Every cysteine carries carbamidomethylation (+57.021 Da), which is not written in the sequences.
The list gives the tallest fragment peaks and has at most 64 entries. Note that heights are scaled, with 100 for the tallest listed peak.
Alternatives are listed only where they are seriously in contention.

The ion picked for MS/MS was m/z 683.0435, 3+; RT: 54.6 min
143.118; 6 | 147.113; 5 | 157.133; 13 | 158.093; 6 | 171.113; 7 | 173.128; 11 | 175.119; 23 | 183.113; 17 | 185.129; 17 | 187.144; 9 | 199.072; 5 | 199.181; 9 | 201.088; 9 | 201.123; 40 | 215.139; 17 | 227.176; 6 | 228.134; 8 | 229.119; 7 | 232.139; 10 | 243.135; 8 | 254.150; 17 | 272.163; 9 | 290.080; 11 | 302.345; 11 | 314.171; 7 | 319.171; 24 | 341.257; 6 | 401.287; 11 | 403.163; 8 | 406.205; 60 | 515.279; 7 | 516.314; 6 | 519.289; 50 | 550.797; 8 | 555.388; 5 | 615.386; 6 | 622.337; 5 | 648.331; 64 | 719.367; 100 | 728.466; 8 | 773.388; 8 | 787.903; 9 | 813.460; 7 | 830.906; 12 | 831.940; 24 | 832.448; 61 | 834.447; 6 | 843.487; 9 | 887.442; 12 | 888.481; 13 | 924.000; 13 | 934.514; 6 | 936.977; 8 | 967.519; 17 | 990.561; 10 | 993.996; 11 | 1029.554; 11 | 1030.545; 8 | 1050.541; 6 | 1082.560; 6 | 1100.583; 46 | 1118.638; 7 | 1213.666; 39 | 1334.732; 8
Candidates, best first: {"LSALAQESEKFDLVDLLR": "99%"}
Modified residues: none
Chemical formula: C91H151N23O30
Mass error: +4.4 ppm
Intensity explained: 25%
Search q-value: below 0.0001
Stretches of unproven order: A5-E7, S8-K10
Labelled peaks: y1-NH3 (158.093), a2 (173.128), y1 (175.119), b2-H2O (183.113), b2 (201.123), b3-H2O (254.150), b3 (272.163), y3 (401.287), y4 (516.314), y5 (615.386), y6 (728.466), y13-NH3(2+) (787.903), y14(2+) (831.940), y7 (843.487), y15(2+) (888.481), y16(2+) (924.000), y17(2+) (967.519), y8 (990.561), y11 (1334.732)

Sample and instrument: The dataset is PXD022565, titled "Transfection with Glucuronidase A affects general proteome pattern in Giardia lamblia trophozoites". The sample analysed here came from Giardia duodenalis assemblage B. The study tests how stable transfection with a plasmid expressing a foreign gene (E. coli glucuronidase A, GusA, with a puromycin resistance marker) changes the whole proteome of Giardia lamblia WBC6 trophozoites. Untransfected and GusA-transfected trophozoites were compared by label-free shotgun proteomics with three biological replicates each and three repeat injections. Conditions of this sample: strain: WBC6; material: trophozoites; genotype: wild type (untransfected); medium: modified TYI-S-33. Digestion of the proteins employed trypsin. Mass spectrometer Q Exactive HF, fragmentation HCD.